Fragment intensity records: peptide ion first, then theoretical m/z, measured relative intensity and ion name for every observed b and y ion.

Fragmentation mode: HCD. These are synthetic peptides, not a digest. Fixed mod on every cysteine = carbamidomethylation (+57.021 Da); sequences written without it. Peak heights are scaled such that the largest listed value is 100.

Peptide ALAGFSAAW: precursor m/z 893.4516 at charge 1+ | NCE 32
(276.134 100.0) y2
(347.171 84.0) y3
(434.203 78.0) y4
(205.097 75.0) y1
(185.128 51.0) b2
(313.187 50.0) b4
(618.325 42.0) b7
(547.287 40.0) b6
(256.166 24.0) b3

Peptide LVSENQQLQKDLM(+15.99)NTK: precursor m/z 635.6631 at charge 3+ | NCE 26
(846.915 100.0) y14++
(213.160 12.0) b2
(896.449 9.0) y15++
(738.877 8.0) y12++
(803.399 5.0) y13++
(622.323 1.0) y5
(681.856 1.0) y11++
(737.350 1.0) y6
(865.445 1.0) y7

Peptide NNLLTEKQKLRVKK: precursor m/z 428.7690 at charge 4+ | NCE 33
(629.404 100.0) y10++
(419.938 85.0) y10+++
(457.633 65.0) y11+++
(685.946 46.0) y11++
(147.113 42.0) y1
(514.359 37.0) y8++
(578.880 27.0) y9++
(229.093 19.0) b2
(450.311 15.0) y7++
(495.328 15.0) y12+++
(771.556 12.0) y6
(643.461 11.0) y5
(899.615 11.0) y7
(275.208 8.0) y2
(386.282 7.0) y6++
(342.177 6.0) b3
(446.933 6.0) b11+++
(530.377 6.0) y4
(322.234 5.0) y5++
(343.241 4.0) y8+++
(522.654 3.0) b13+++
(533.342 3.0) y13+++
(742.488 3.0) y12++

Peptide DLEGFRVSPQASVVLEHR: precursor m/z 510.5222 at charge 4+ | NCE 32
(653.373 100.0) y5
(554.305 79.0) y4
(229.118 45.0) b2
(441.220 39.0) y3
(312.178 38.0) y2
(839.473 36.0) y7
(752.441 28.0) y6
(910.510 24.0) y8
(175.119 20.0) y1
(327.190 19.0) y5++
(604.323 15.0) y16+++
(568.315 13.0) y10++
(420.240 12.0) y7++
(561.309 11.0) y15+++
(277.656 9.0) y4++
(376.724 8.0) y6++
(455.759 8.0) y8++
(904.452 5.0) b8
(358.161 4.0) b3
(841.460 4.0) y15++
(519.788 3.0) y9++
(565.285 3.0) b10++
(661.365 3.0) y12++
(718.352 3.0) b6
(817.420 3.0) b7
(156.593 2.0) y2++
(379.212 2.0) y10+++
(542.302 2.0) y14+++
(600.804 2.0) b11++
(611.831 2.0) y11++
(644.320 2.0) b12++
(1038.569 2.0) y9
(864.452 1.0) b16++

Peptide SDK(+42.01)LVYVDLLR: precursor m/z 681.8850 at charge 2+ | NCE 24
(778.446 100.0) y6
(877.514 78.0) y7
(373.172 63.0) b3
(486.256 43.0) b4
(990.598 41.0) y8
(585.324 31.0) b5
(580.856 24.0) y9++
(615.382 20.0) y5
(516.314 16.0) y4
(748.388 8.0) b6
(847.456 5.0) b7
(175.119 4.0) y1
(401.287 4.0) y3
(288.203 3.0) y2
(1160.704 3.0) y9
(203.066 1.0) b2
(638.369 1.0) y10++
(1075.567 1.0) b9

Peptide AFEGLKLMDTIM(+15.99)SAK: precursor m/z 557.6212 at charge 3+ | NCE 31
(726.875 100.0) y13++
(662.354 50.0) y12++
(219.113 44.0) b2
(577.301 23.0) y10++
(912.417 22.0) y8
(781.376 19.0) y7
(1025.501 19.0) y9
(147.113 17.0) y1
(666.349 15.0) y6
(452.217 13.0) y4
(800.410 10.0) y14++
(305.182 8.0) y3
(565.301 8.0) y5
(759.440 8.0) b7
(633.843 7.0) y11++
(348.155 4.0) b3
(218.150 3.0) y2
(518.261 3.0) b5
(283.154 2.0) y5++
(646.356 2.0) b6
(1005.507 2.0) b9
(1106.555 2.0) b10
(1153.596 2.0) y10

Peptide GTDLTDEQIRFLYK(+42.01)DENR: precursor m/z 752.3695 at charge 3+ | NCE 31
(934.961 100.0) y14++
(884.437 53.0) y13++
(1049.016 39.0) y16++
(826.923 35.0) y12++
(991.503 30.0) y15++
(274.103 20.0) b3
(418.204 13.0) y3
(866.400 13.0) y6
(762.402 12.0) y11++
(641.831 9.0) y9++
(698.373 9.0) y10++
(159.076 8.0) b2
(289.162 8.0) y2
(703.337 6.0) y5
(533.231 5.0) y4
(387.187 4.0) b4
(1040.995 4.0) b17++
(1126.553 4.0) y8
(175.119 3.0) y1
(488.235 3.0) b5
(979.484 3.0) y7
(433.704 1.0) y6++

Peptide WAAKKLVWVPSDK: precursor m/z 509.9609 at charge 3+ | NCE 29
(446.225 100.0) y4
(671.398 24.2) y12++
(731.372 21.2) y6
(545.293 19.7) y5
(635.880 19.7) y11++
(147.113 15.1) y1
(258.124 15.1) b2
(223.616 10.6) y4++
(541.829 7.6) b9++
(262.140 6.1) y2
(349.172 6.1) y3
(399.255 6.1) b7++
(492.295 6.1) b8++
(797.503 6.1) b7
(691.385 4.5) b12++
(830.441 4.5) y7
(273.150 3.0) y5++
(329.161 3.0) b3
(366.190 3.0) y6++
(536.313 3.0) y9++
(600.361 3.0) y10++
(698.435 3.0) b6
(943.525 3.0) y8
(415.724 1.5) y7++
(585.351 1.5) b5
(1082.651 1.5) b9

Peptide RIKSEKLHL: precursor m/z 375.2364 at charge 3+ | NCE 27
(496.804 100.0) b8++
(132.102 56.0) y1
(398.287 42.0) b3
(269.161 40.0) y2
(270.192 26.0) b2
(510.340 20.0) y4
(363.711 18.0) y6++
(382.245 16.0) y3
(243.163 15.0) b4++
(371.732 12.0) b6++
(855.541 12.0) b7
(307.685 11.0) b5++
(428.274 11.0) b7++
(614.362 9.0) b5
(726.414 9.0) y6
(742.457 8.0) b6

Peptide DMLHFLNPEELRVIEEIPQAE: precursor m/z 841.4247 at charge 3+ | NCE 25
(444.209 100.0) y4
(1040.033 91.0) b17++
(983.491 56.0) b16++
(219.098 19.0) y2
(1152.588 11.0) b19++
(148.060 9.0) y1
(854.448 9.0) b14++
(918.969 7.0) b15++
(557.293 6.0) y5
(757.370 4.0) b6
(871.413 4.0) b7
(347.156 3.0) y3
(497.218 3.0) b4
(797.906 3.0) b13++
(1027.531 3.0) y9
(644.286 2.0) b5
(748.372 2.0) b12++